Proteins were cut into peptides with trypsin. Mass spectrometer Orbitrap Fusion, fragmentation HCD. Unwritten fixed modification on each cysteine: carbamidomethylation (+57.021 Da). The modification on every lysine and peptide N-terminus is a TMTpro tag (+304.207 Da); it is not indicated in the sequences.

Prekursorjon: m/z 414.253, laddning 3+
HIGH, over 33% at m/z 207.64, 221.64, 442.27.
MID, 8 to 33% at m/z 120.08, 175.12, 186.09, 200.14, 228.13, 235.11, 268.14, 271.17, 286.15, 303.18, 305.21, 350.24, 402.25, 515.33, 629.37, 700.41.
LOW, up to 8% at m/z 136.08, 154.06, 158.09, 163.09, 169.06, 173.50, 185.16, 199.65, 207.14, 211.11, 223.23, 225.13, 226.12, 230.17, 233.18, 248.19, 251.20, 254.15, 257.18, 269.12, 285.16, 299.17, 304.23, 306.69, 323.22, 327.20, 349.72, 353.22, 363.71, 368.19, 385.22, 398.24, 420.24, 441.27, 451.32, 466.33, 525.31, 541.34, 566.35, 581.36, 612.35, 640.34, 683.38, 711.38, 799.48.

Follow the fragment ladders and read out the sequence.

The neutral mass of the precursor (m/z 414.253, 3+) is 1239.737 Da.

y ladder, read from the C-terminal end, beginning with water plus a proton (19.018):
y1 175.12: +156.10 = R
y2 303.18: +128.06 = Q
y3 402.25: +99.07 = V
y4 515.33: +113.08 = L/I
y5 629.37: +114.04 = N
y6 700.41: +71.04 = A
y7 799.48: +99.07 = V
From the final y ion to the full peptide (MH+): 441.26 = H with the terminal +304.21

The b series goes from the N-terminus, and its starting value is a proton (1.007):
b1 442.27: +441.26 = H with the terminal +304.21
b2 541.34: +99.07 = V

Calculated mass 1239.737 Da; matched peptide HVANIVQR. The mass differences alone cannot distinguish L from I.

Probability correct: 99%
Fragment assignments: 442.27 (b1), 221.64 (b1++), 175.12 (y1), 305.21 (tag ion), 700.41 (y6), 402.25 (y3), 286.15 (y2-NH3), 629.37 (y5), 186.09 (AN internal), 228.13 (NI internal), 200.14 (NI-CO internal), 515.33 (y4), 303.18 (y2), 271.17 (b2++), 299.17 (ANI internal), 158.09 (y1-NH3), 385.22 (y3-NH3), 306.69 (b3++), 363.71 (b4++), 612.35 (y5-NH3), 541.34 (b2), 285.16 (VAN internal), 799.48 (y7), 327.20 (NIV internal), 398.24 (VANI internal), 683.38 (y6-NH3)